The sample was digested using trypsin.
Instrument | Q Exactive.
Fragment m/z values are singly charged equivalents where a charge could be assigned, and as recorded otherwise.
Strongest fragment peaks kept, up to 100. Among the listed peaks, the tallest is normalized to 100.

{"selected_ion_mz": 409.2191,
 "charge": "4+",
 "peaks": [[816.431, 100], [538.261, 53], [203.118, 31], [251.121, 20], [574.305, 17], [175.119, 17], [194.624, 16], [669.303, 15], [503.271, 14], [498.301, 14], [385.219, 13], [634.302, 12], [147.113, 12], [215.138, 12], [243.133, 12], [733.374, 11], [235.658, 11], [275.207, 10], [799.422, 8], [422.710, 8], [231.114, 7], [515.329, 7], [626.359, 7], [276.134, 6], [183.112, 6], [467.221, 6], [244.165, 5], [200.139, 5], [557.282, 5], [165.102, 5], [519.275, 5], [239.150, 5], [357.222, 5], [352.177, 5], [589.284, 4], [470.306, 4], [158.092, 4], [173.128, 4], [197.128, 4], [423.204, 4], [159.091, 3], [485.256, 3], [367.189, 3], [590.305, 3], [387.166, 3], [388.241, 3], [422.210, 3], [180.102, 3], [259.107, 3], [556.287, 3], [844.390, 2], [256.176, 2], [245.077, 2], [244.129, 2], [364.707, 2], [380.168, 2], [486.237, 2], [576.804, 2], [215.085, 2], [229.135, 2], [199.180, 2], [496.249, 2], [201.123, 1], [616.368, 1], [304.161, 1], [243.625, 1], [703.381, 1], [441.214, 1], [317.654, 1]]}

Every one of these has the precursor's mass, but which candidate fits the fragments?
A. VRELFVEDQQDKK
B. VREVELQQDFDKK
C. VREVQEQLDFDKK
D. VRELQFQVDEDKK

It's D: VRELQFQVDEDKK. Series b and y, matched ions: 5 for A, 4 for B, 4 for C and 11 for D.

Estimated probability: 99%
Ions assigned: 147.113 is y1; 239.150 is b2-NH3; 256.176 is b2; 275.207 is y2; 317.654 is y5²⁺; 357.222 is a3; 367.189 is y6²⁺; 385.219 is b3; 422.210 is y7-H2O²⁺; 470.306 is a4; 498.301 is b4; 519.275 is y4; 626.359 is b5; 634.302 is y5; 733.374 is y6